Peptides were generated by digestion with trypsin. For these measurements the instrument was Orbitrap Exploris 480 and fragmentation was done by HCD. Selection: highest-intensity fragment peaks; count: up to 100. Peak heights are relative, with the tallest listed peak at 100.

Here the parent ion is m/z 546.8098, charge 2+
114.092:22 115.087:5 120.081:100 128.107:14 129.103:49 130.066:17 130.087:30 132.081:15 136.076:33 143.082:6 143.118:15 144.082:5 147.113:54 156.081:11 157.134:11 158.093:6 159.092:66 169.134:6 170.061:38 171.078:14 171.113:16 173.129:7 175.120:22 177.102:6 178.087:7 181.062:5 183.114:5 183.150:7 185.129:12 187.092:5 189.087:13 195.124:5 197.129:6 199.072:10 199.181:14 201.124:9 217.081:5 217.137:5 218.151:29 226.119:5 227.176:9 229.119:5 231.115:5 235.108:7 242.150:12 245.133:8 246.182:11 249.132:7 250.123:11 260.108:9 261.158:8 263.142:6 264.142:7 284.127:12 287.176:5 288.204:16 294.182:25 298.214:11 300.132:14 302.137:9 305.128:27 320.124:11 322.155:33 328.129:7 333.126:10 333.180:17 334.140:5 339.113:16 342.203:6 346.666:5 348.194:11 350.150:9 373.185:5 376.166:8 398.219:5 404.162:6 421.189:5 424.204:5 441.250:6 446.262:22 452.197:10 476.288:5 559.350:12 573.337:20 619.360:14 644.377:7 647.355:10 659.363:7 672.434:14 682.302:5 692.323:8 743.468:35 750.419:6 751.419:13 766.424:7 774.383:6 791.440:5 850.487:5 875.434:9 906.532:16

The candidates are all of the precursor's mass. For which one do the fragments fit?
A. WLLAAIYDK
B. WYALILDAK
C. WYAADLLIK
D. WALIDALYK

B

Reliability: confident, 99%
Identified fragments:
imm W 159.09
y(1) 147.11
y(1)-H2O 129.10
y(7) 743.47
a(2) 322.16
imm Y 136.08
y(1)-NH3 130.09
y(2) 218.15
y(4) 446.26
y(3) 333.18
y(8) 906.53
y(6) 672.43
a(5) 619.36
y(5) 559.35
int. YAL 348.19
int. ALI 298.21
b(5) 647.36
y(2)-NH3 201.12
b(2) 350.15
int. ILD 342.20
b(3) 421.19